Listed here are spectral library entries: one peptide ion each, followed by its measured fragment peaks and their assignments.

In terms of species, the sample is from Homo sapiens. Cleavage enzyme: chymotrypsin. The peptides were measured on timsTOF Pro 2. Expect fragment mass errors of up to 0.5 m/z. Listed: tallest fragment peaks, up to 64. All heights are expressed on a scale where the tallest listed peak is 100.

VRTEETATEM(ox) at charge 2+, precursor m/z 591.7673
213.1 11
260.1 6
277.1 14 y(2)-H2O
284.2 12
295.1 18 y(2)
378.2 21 y(3)-H2O
379.2 8 y(3)-H2O isotope
385.7 8
396.2 11 y(3)
426.6 8
473.3 14
481.3 7
487.8 7
500.3 18
507.7 12
521.1 8
526.8 6
529.6 7
541.6 6
542.3 13 y(9)++
545.7 10
548.3 7
548.8 8
550.8 10
551.0 10
559.8 11
560.3 12
562.3 6
567.3 9
569.3 6
570.3 7
572.3 6
573.8 41
579.0 7
582.3 7
582.8 75 prec-H2O++
583.3 33
583.8 19
584.2 6
587.3 11 a(5)
615.3 9 b(5)
652.7 10
672.3 11
698.3 7
698.4 10 b(6)-H2O
704.4 8
716.4 34 b(6)
717.4 10 b(6) isotope
727.3 8
743.4 11
757.4 7
759.4 17 a(7)
759.4 12
770.4 7 b(7)-NH3
787.4 75 b(7)
787.4 6
788.4 20
860.4 9 a(8)
870.4 8 b(8)-H2O
888.4 100 b(8)
889.5 28 b(8) isotope
1017.5 57 b(9)
1018.5 34 b(9) isotope
1019.5 9
Confidence: 99%